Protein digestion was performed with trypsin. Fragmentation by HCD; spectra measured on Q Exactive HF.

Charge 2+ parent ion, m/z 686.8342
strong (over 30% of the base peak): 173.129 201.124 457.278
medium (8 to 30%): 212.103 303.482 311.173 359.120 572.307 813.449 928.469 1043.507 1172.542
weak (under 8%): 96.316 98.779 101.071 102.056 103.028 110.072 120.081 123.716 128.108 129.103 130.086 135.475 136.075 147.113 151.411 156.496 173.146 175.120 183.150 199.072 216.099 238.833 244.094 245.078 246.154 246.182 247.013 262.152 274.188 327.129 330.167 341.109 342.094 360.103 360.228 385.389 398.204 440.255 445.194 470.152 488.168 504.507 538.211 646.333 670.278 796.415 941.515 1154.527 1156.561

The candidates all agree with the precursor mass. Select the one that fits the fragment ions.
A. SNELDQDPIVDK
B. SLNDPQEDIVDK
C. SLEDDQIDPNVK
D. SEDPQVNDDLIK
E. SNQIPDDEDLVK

C
The counts of b and y ions that match are 1 for A, 3 for B, 12 for C, 1 for D and 3 for E.

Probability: 99%
Assigned peaks:
| m/z | ion |
|---|---|
| 101.07 | imm(Q) |
| 102.06 | imm(E) |
| 129.10 | y1-H2O |
| 130.09 | y1-NH3 |
| 147.11 | y1 |
| 173.13 | a2 |
| 201.12 | b2 |
| 212.10 | PN internal |
| 216.10 | DQ-CO internal |
| 244.09 | DQ internal |
| 245.08 | ED internal |
| 246.18 | y2 |
| 311.17 | PNV internal |
| 327.13 | DPN internal |
| 330.17 | b3 |
| 342.09 | EDD-H2O internal |
| 359.12 | DDQ internal |
| 360.10 | EDD internal |
| 360.23 | y3 |
| 440.26 | y4-NH3 |
| 445.19 | b4 |
| 457.28 | y4 |
| 572.31 | y5 |
| 670.28 | b6-H2O |
| 796.42 | y7-NH3 |
| 813.45 | y7 |
| 928.47 | y8 |
| 1043.51 | y9 |
| 1154.53 | y10-H2O |
| 1172.54 | y10 |